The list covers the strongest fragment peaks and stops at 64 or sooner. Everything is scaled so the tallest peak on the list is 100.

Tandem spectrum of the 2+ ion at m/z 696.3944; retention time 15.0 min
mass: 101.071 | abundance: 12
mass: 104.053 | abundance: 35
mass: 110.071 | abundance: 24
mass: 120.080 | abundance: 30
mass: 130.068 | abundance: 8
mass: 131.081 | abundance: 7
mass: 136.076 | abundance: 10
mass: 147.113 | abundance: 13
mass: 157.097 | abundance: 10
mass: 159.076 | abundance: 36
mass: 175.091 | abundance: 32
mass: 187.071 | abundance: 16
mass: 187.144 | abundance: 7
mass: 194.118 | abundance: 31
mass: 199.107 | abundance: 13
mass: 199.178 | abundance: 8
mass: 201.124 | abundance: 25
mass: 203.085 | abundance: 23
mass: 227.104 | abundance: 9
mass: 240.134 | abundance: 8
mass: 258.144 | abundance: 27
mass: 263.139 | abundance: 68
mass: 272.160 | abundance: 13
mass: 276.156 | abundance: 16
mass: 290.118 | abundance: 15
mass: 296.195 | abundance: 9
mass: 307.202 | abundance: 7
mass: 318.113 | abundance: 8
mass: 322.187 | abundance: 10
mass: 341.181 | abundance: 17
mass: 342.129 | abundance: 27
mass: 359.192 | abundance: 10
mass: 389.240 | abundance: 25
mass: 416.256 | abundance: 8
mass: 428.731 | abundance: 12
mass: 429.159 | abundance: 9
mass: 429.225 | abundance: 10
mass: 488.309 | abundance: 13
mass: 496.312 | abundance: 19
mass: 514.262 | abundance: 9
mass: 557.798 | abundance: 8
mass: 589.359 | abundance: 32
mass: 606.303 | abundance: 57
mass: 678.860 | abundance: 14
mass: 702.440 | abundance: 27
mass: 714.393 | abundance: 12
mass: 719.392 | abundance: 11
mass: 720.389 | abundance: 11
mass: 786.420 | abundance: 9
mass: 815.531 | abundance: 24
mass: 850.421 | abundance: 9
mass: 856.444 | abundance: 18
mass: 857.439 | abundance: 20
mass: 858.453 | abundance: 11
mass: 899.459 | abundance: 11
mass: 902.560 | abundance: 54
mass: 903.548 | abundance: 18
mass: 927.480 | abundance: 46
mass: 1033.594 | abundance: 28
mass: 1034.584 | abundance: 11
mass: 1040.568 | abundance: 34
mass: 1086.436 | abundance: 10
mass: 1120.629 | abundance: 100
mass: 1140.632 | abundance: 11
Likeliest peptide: TGISMSLLTVIEK (confidence 99%)
Mods: none | Molecular formula: C61H110N14O20S | Theoretical neutral mass: 1390.7742 Da | Bonds covered: 11 of 12 | Residues whose order the peaks leave open: T1-G2
Peak assignments:
104.053 imm(M)
131.081 a2
147.113 y1
159.076 b2
258.144 y2-H2O
272.160 b3
276.156 y2
341.181 b4-H2O
359.192 b4
389.240 y3
488.309 y4
589.359 y5
702.440 y6
815.531 y7
902.560 y8
1033.594 y9
1120.629 y10

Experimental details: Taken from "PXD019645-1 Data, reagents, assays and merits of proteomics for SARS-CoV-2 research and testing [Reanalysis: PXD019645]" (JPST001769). Proteolysis: trypsin. The spectra were recorded on Orbitrap Fusion Lumos.